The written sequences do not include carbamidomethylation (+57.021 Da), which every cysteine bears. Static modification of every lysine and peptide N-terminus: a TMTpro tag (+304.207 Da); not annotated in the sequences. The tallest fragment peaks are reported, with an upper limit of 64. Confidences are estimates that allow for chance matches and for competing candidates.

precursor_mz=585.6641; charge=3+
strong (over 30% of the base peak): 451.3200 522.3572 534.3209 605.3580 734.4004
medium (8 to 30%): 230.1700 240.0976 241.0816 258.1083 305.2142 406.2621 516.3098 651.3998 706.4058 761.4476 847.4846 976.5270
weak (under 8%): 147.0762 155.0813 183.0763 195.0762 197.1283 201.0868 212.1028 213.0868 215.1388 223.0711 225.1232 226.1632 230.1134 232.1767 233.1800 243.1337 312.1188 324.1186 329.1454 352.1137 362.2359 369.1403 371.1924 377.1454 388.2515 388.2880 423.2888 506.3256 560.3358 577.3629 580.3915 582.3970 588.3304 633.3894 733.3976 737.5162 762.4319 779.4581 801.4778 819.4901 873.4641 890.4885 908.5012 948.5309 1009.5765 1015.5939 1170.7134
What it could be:
* TQAEIEQEAK	99%
Modifications: only the fixed ones | Molecular formula: C63[13C]14H129N15[15N]4O26 | Monoisotopic mass: 1753.9707 Da | Cleavages seen: 9 of 9 | Protein: Cytochrome b-c1 complex subunit Rieske, mitochondrial (LOC103050017, A0A9F2WG51) | Protein positions: 98-107 | Species: Python bivittatus | Neutral mass: 1753.970 Da | Residues whose order the peaks leave open: none
Assignments: 183.0763 [int. AE-H2O], 201.0868 [int. AE], 215.1388 [int. EI-CO], 225.1232 [int. EI-H2O], 226.1632 [y1^2], 230.1134 [int. EQ-CO], 240.0976 [int. EQ-H2O], 243.1337 [int. EI], 258.1083 [int. EQ], 305.2142 [cleaved tag], 329.1454 [int. QAE], 371.1924 [int. IEQ], 406.2621 [b1], 451.3200 [y1], 506.3256 [a2], 516.3098 [b2-H2O], 522.3572 [y2], 534.3209 [b2], 577.3629 [a3], 588.3304 [b3-NH3], 605.3580 [b3], 633.3894 [y3-H2O], 651.3998 [y3], 706.4058 [a4], 734.4004 [b4], 761.4476 [y4-H2O], 762.4319 [y4-NH3], 779.4581 [y4], 819.4901 [a5], 847.4846 [b5], 890.4885 [y5-H2O], 908.5012 [y5], 948.5309 [a6], 976.5270 [b6]

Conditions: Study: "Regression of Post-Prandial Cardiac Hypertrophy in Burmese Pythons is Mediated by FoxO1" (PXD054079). This one is from Python bivittatus. Sample details: material: heart ventricle tissue; mixed: pooled feeding timepoints (TMT multiplex). The digesting enzyme was trypsin. MS instrument: Q Exactive HF-X. The software merged each recognised isotope cluster into one peak at charge 1.